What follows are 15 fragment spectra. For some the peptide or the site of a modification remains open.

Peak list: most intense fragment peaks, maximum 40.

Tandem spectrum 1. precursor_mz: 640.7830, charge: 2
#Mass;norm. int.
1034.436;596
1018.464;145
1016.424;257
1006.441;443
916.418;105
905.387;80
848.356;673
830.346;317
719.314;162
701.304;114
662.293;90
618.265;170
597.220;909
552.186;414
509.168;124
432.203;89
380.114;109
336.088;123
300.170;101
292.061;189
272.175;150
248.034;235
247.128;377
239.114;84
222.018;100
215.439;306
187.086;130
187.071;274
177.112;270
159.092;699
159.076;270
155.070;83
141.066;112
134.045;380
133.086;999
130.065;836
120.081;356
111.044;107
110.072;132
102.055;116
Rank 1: GEFFHTEWLD
Reliability: 0.99
Modified residues: none
Formula: C61H77N13O18
Mass error: +0.4 ppm
From protein: 6-phosphogluconate dehydrogenase, decarboxylating (gnd, P52208)
Location: 473-482
Fragment ions: 159.092 imm(W); 848.356 b7; 1034.436 b8; 1006.441 a8; 134.045 y1; 247.128 y2; 120.081 imm(F); 830.346 b7-H2O; 187.071 b2; 159.076 a2; 1016.424 b8-H2O; 618.265 b5; 719.314 b6; 272.175 internal WL-CO; 110.072 imm(H); 102.055 imm(E); 701.304 b6-H2O; 300.170 internal WL; 432.203 internal FFH; 239.114 internal HT

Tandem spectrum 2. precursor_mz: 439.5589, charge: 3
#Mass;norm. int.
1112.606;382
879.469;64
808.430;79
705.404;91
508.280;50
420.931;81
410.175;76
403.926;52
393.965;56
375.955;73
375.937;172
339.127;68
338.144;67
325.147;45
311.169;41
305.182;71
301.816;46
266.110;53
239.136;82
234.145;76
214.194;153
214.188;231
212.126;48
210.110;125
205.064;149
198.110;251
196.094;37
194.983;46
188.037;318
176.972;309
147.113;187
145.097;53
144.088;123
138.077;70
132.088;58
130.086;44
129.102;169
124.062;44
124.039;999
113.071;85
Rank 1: GM[+15.9949]PTNRPIEASK
Reliability: 0.90
Modified residues: oxidation on M2
Formula: C54H93N17O19S
Mass error: -0.4 ppm
From protein: Slr0476 protein (slr0476, Q55171)
Location: 57-68
Fragment ions: 1112.606 y10; 147.113 y1; 129.102 y1-H2O; 205.064 b2; 144.088 y3-H2O²⁺; 234.145 y2; 305.182 y3; 508.280 y9²⁺; 130.086 y1-NH3

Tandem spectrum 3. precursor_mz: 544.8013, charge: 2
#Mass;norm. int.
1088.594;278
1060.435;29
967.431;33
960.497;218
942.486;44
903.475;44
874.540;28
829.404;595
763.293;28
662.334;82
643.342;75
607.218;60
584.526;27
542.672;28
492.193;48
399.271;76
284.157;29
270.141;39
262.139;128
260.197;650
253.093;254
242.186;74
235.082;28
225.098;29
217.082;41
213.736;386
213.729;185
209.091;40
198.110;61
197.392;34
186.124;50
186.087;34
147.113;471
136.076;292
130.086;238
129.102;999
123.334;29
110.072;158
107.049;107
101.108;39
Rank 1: KGQISEADIK
Reliability: 0.99
Modified residues: none
Formula: C46H81N13O17
Mass error: +0.7 ppm
From protein: Flotillin family inner membrane protein sll1021 (sll1021, P72929)
Location: 177-186
Fragment ions: 129.102 y1-H2O; 260.197 y2; 829.404 b8; 147.113 y1; 1088.594 prec; 130.086 y1-NH3; 960.497 y9; 662.334 y6; 643.342 b6; 242.186 y2-H2O; 186.124 b2; 942.486 b9; 903.475 y8; 217.082 internal SE; 101.108 a1; 186.087 internal GQ

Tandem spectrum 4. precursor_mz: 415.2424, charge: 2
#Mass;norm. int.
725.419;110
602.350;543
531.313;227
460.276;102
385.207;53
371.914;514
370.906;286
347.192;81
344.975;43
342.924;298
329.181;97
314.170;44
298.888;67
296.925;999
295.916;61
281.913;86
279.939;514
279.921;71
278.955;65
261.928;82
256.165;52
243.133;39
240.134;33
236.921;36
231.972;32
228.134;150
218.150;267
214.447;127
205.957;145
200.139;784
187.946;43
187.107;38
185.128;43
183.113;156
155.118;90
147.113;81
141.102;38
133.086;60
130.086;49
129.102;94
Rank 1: NLAALEAK
Reliability: 0.99
Modified residues: none
Formula: C36H64N10O12
Mass error: -0.3 ppm
From protein: Membrane-associated protein Vipp1 (vipp1, Q55707)
Location: 121-128
Fragment ions: 200.139 a2; 602.350 y6; 218.150 y2; 531.313 y5; 228.134 b2; 460.276 y4; 329.181 y3-H2O; 129.102 y1-H2O; 147.113 y1; 347.192 y3; 385.207 internal AALE; 256.165 internal LAA; 130.086 y1-NH3; 314.170 internal ALE

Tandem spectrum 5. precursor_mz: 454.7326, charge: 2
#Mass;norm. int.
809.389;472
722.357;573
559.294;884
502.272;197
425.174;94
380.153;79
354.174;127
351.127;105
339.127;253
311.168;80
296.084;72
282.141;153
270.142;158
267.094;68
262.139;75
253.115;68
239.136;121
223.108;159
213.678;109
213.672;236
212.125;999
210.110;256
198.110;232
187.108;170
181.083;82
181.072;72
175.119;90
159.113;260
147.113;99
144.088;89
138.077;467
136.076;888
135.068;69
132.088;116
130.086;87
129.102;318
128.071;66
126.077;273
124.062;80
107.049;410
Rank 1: VSYGGAQAR
Reliability: 0.99
Modified residues: none
Formula: C38H61N13O13
Mass error: -0.6 ppm
From protein: Glutamate-1-semialdehyde 2,1-aminomutase (hemL, Q55665)
Location: 253-261
Fragment ions: 136.076 imm(Y); 559.294 y6; 722.357 y7; 809.389 y8; 159.113 a2; 502.272 y5; 187.108 b2; 175.119 y1

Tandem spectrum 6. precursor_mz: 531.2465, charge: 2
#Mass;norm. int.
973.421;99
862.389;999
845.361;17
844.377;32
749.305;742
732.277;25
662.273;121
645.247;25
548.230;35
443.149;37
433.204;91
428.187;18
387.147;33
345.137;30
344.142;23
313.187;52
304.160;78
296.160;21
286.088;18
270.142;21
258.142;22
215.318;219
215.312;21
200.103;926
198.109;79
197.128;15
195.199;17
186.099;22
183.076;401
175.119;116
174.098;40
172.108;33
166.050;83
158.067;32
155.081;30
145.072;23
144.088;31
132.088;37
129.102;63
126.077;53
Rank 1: AQLSNDEER
Reliability: 0.99
Modified residues: none
Formula: C41H68N14O19
Mass error: -0.1 ppm
From protein: Chaperonin GroEL 2 (groEL2, P22034)
Location: 431-439
Fragment ions: 862.389 y7; 200.103 b2; 749.305 y6; 183.076 b2-NH3; 662.273 y5; 175.119 y1; 973.421 y8-NH3; 433.204 y3; 304.160 y2; 313.187 b3; 548.230 y4; 172.108 a2; 844.377 y7-H2O; 645.247 y5-NH3; 732.277 y6-NH3; 296.160 b3-NH3; 845.361 y7-NH3

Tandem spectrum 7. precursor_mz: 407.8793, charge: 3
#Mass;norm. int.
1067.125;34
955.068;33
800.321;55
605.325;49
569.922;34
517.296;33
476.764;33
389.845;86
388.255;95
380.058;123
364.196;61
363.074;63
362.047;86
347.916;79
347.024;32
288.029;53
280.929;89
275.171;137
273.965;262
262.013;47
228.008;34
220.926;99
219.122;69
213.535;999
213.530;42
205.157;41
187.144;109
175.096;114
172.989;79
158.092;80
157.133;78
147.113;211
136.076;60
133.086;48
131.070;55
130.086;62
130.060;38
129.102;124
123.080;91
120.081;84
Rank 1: NADRFTELGAK
Reliability: 0.90
Modified residues: none
Formula: C52H84N16O18
Mass error: +0.9 ppm
From protein: ATP-dependent zinc metalloprotease FtsH 3 (ftsH3, P72991)
Location: 182-192
Fragment ions: 147.113 y1; 275.171 y3; 129.102 y1-H2O; 388.255 y4; 120.081 imm(F); 158.092 a2; 130.086 y1-NH3; 517.296 y5

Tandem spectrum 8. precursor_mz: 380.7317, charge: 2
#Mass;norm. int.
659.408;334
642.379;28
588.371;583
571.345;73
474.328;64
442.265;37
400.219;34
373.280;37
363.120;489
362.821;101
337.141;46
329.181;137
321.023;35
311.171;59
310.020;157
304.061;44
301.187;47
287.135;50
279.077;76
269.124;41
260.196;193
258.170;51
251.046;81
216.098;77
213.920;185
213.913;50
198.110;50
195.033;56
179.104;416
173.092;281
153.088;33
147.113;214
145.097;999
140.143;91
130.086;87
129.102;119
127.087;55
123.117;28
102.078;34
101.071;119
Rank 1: TANTIIK
Reliability: 0.99
Modified residues: none
Formula: C33H61N9O11
Mass error: -0.3 ppm
From protein: Negative aliphatic amidase regulator (amiC, P74390)
Location: 203-209
Fragment ions: 145.097 a2; 588.371 y5; 659.408 y6; 173.092 b2; 147.113 y1; 260.196 y2; 329.181 internal NTI; 129.102 y1-H2O; 130.086 y1-NH3; 216.098 internal NT; 571.345 y5-NH3; 474.328 y4; 311.171 internal NTI-H2O; 287.135 b3; 269.124 b3-H2O; 442.265 internal NTII; 373.280 y3; 400.219 internal ANTI; 642.379 y6-NH3

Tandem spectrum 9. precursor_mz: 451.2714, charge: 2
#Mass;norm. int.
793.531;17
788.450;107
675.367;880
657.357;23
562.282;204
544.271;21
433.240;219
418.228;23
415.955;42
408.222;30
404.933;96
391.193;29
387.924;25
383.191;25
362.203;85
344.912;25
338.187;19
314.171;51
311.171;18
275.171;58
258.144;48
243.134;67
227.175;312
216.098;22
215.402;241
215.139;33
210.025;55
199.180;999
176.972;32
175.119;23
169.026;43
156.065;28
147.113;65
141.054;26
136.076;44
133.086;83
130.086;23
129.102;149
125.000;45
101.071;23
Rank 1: LILEASQK
Reliability: 0.99
Modified residues: none
Formula: C40H72N10O13
Mass error: +0.2 ppm
From protein: Slr0645 protein (slr0645, Q55727)
Location: 135-142
Fragment ions: 199.180 a2; 675.367 y6; 227.175 b2; 433.240 y4; 562.282 y5; 129.102 y1-H2O; 788.450 y7; 362.203 y3; 243.134 internal LE; 147.113 y1; 275.171 y2; 314.171 internal LEA; 258.144 y2-NH3; 215.139 internal LE-CO; 101.071 imm(Q); 130.086 y1-NH3; 657.357 y6-H2O; 216.098 internal SQ; 544.271 y5-H2O; 338.187 y6²⁺

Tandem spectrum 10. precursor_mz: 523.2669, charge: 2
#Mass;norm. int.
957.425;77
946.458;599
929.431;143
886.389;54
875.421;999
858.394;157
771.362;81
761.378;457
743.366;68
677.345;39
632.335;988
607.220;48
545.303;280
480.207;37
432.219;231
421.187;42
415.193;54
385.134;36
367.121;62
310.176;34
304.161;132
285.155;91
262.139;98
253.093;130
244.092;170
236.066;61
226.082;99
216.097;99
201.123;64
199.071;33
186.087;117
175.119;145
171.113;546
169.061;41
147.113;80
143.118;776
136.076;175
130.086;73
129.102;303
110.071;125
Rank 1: VANESIQER
Reliability: 0.99
Modified residues: none
Formula: C42H72N14O17
Mass error: -0.7 ppm
From protein: NAD(P)H-quinone oxidoreductase subunit K 1 (ndhK1, P19050)
Location: 176-184
Fragment ions: 875.421 y7; 632.335 y5; 143.118 a2; 946.458 y8; 171.113 b2; 761.378 y6; 545.303 y4; 432.219 y3; 244.092 internal NE; 858.394 y7-NH3; 175.119 y1; 929.431 y8-NH3; 304.161 y2; 186.087 internal AN; 216.097 internal NE-CO; 226.082 internal NE-H2O; 285.155 b3; 743.366 y6-H2O; 201.123 internal SI; 415.193 y3-NH3

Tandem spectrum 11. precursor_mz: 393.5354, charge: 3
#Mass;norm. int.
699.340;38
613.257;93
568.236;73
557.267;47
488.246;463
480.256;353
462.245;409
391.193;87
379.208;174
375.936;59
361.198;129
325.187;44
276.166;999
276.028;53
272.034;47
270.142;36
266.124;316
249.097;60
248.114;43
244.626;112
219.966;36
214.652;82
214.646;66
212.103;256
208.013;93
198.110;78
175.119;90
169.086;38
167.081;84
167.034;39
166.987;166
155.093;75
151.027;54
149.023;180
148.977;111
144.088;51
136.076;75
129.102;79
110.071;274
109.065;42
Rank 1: HQLTPNPDTR
Reliability: 0.99
Modified residues: none
Formula: C49H79N17O17
Mass error: +0.3 ppm
From protein: Slr0489 protein (slr0489, Q55180)
Location: 126-135
Fragment ions: 276.166 y2; 488.246 y4; 462.245 b4-H2O; 480.256 b4; 266.124 b2; 110.071 imm(H); 212.103 internal PN; 379.208 b3; 361.198 b3-H2O; 244.626 y4²⁺; 175.119 y1; 391.193 y3; 249.097 b2-NH3; 248.114 b2-H2O; 699.340 y6

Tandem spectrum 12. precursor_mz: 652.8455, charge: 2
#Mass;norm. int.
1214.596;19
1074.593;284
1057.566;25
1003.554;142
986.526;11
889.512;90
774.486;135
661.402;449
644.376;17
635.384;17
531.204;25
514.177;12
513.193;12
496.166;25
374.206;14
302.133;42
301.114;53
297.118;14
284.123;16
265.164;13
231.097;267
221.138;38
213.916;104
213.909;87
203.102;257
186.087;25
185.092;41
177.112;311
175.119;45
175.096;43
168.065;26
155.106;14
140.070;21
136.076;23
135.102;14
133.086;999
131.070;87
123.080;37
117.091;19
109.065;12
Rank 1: TEANDLPYLLR
Reliability: 0.99
Modified residues: none
Formula: C58H93N15O19
Mass error: -0.6 ppm
From protein: Uroporphyrinogen decarboxylase (hemE, P54224)
Location: 2-12
Fragment ions: 661.402 y5; 1074.593 y9; 231.097 b2; 203.102 a2; 1003.554 y8; 774.486 y6; 889.512 y7; 301.114 internal AND; 175.119 y1; 302.133 b3; 1057.566 y9-NH3; 186.087 internal AN; 531.204 b5; 136.076 imm(Y); 644.376 y5-NH3; 284.123 b3-H2O; 374.206 internal LPY; 513.193 b5-H2O; 514.177 b5-NH3; 986.526 y8-NH3

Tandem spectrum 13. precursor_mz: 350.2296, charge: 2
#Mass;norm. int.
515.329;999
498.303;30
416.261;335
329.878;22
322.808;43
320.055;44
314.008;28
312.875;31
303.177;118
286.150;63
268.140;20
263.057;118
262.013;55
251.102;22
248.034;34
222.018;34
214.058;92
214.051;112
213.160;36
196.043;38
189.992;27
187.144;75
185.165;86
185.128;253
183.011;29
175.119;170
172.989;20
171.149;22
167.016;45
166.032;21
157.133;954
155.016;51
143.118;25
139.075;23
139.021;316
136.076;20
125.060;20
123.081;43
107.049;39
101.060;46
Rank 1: AIAVLGR
Reliability: 0.35
Close rivals: another sequence or form, 0.65
Fragment ions: 515.329 y5; 157.133 a2; 185.128 b2; 175.119 y1; 185.165 internal VL-CO; 213.160 internal VL; 498.303 y5-NH3

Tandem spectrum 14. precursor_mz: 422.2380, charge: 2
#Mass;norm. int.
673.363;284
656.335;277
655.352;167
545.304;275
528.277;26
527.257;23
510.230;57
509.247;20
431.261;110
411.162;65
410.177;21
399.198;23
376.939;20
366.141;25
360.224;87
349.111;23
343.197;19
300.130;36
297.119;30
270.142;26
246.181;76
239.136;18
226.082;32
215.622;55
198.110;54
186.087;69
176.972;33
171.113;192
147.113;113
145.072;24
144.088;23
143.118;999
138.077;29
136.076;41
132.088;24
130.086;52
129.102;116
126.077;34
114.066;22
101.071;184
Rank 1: GLQNANVK
Reliability: 0.99
Modified residues: none
Formula: C35H62N12O12
Mass error: +0.5 ppm
From protein: Slr0376 protein (slr0376, Q55590)
Location: 105-112
Fragment ions: 143.118 a2; 673.363 y6; 656.335 y6-NH3; 545.304 y5; 171.113 b2; 101.071 imm(Q); 129.102 y1-H2O; 147.113 y1; 431.261 y4; 360.224 y3; 246.181 y2; 186.087 internal NA; 130.086 y1-NH3; 300.130 internal NAN; 528.277 y5-NH3; 399.198 internal NANV; 343.197 y3-NH3

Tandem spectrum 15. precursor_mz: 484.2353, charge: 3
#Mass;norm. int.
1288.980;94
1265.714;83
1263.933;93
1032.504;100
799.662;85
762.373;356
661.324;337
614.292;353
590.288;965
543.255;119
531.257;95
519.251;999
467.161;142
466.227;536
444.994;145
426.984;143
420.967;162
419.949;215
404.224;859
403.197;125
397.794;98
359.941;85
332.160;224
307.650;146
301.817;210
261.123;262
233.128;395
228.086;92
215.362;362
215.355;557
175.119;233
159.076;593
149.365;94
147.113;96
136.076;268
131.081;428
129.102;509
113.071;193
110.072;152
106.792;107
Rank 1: GTPYAAQTAADSAAR
Reliability: 0.99
Modified residues: none
Formula: C60H95N19O23
Mass error: -0.5 ppm
From protein: Small ribosomal subunit protein uS11 (rpsK, P73298)
Location: 59-73
Fragment ions: 519.251 y5; 590.288 y6; 404.224 y4; 159.076 b2; 131.081 a2; 233.128 internal PY-CO; 762.373 y8; 661.324 y7; 136.076 imm(Y); 261.123 internal PY; 175.119 y1; 332.160 internal PYA; 403.197 internal PYAA; 543.255 b6-H2O; 1032.504 y11; 531.257 internal PYAAQ

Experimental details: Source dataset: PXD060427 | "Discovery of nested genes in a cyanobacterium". Organism(s): Synechocystis sp. PCC 6803. The protease used was trypsin. Instrument = Q Exactive HF. These are deconvoluted peaks, so an ion of higher charge, the precursor included, can appear at its 1+ m/z.